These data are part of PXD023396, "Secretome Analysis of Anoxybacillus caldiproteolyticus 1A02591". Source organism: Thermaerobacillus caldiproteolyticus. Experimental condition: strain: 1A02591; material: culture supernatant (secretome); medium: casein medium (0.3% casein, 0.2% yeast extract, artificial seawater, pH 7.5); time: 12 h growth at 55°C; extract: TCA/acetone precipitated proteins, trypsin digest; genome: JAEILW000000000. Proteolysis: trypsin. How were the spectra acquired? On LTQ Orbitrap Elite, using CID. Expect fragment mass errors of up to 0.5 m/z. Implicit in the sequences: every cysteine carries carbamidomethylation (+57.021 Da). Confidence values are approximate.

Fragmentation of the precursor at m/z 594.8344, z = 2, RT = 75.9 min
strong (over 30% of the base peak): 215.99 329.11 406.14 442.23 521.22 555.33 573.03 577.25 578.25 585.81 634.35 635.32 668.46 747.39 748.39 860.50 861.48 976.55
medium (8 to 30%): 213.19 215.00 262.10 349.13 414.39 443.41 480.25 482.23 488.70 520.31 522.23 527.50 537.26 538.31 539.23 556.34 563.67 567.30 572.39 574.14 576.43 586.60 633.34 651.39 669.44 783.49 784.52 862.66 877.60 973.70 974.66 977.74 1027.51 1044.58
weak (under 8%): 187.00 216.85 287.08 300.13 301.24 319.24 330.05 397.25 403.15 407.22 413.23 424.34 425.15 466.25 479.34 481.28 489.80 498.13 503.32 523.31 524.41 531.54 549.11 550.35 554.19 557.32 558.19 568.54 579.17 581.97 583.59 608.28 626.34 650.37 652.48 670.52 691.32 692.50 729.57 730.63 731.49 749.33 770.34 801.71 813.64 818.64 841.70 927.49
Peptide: TNILLIN[Deamidated]GSSR, 0.98
PTMs: deamidation on N7
Calculated monoisotopic mass: 1187.6510 Da
Organism: Thermaerobacillus caldiproteolyticus
Assigned peaks:
262.10 y2
349.13 y3
406.14 y4
521.22 y5
634.35 y6
747.39 y7
860.50 y8
973.70 y9
215.99 b2
329.11 b3
442.23 b4
555.33 b5
668.46 b6
783.49 b7
927.49 b9
424.34 b4-H2O
425.15 b4-NH3
537.26 b5-H2O
538.31 b5-NH3
650.37 b6-H2O
651.39 b6-NH3
301.24 a3
585.81 prec-H2O++
407.22 y4 M+1
443.41 b4 M+1
522.23 y5 M+1
539.23 b5-NH3 M+1
556.34 b5 M+1
635.32 y6 M+1
652.48 b6-NH3 M+1
669.44 b6 M+1
748.39 y7 M+1
784.52 b7 M+1
861.48 y8 M+1
974.66 y9 M+1